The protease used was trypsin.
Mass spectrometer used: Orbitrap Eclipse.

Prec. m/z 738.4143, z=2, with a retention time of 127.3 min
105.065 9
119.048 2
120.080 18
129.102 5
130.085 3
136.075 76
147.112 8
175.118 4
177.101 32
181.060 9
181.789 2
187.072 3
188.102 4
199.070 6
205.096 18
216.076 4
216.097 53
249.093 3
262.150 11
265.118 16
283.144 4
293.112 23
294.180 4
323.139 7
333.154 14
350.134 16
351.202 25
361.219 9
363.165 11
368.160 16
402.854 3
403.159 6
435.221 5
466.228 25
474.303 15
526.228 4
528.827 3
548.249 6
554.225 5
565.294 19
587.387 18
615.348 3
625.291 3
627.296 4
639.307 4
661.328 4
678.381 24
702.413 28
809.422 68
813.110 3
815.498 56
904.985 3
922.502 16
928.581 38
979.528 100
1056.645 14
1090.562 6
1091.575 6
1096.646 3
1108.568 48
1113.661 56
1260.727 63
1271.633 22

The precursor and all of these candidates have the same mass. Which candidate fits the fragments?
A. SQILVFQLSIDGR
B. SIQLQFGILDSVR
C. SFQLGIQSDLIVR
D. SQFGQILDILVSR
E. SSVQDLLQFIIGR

D; SQFGQILDILVSR. Tally of matched b and y ions: 3 for A, 3 for B, 4 for C, 16 for D and 1 for E.

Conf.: 99%
Annotation: [(1260.727, "y11"), (815.498, "y7"), (1113.661, "y10"), (216.097, "b2"), (928.581, "y8"), (702.413, "y6"), (587.387, "y5"), (120.080, "imm F"), (474.303, "y4"), (1056.645, "y9"), (333.154, "int(QFG)"), (363.165, "b3"), (262.150, "y2"), (361.219, "y3"), (403.159, "b4-NH3"), (548.249, "b5"), (199.070, "b2-NH3"), (188.102, "a2"), (661.328, "b6"), (175.118, "y1"), (1096.646, "y10-NH3"), (528.827, "y9^2")]